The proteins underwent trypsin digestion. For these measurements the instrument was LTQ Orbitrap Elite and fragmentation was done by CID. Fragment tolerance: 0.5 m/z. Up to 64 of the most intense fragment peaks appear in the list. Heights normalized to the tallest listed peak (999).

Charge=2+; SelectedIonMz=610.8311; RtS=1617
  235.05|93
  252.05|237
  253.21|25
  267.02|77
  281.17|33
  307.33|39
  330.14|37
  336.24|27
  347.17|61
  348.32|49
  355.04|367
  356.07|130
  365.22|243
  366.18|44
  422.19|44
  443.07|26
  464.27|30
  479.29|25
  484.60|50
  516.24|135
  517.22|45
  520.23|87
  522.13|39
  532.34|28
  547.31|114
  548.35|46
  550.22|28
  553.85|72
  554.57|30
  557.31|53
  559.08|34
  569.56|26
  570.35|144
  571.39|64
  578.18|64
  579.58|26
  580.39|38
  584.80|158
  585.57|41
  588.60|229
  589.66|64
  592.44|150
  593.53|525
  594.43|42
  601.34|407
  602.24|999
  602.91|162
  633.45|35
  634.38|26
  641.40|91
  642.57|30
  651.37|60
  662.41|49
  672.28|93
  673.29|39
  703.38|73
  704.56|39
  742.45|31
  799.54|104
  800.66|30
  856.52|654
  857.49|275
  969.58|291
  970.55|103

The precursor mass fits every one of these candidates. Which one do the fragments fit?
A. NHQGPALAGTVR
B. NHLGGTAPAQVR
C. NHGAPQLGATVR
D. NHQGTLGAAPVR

B, i.e. NHLGGTAPAQVR. Matched b and y fragment ions: 3 for A, 13 for B, 3 for C and 6 for D.

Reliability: 0.99
Peaks accounted for: b2-NH3+ (235.05), b2+ (252.05), b3-H2O+ (347.17), b3+ (365.22), b3+ isotope (366.18), b4+ (422.19), b5+ (479.29), y11++ (553.85), y5+ (570.35), y5+ isotope (571.39), b6+ (580.39), p-H2O++ (602.24), y6+ (641.40), y6+ isotope (642.57), b7+ (651.37), y7+ (742.45), y8+ (799.54), y8+ isotope (800.66), y9+ (856.52), y9+ isotope (857.49), y10+ (969.58), y10+ isotope (970.55)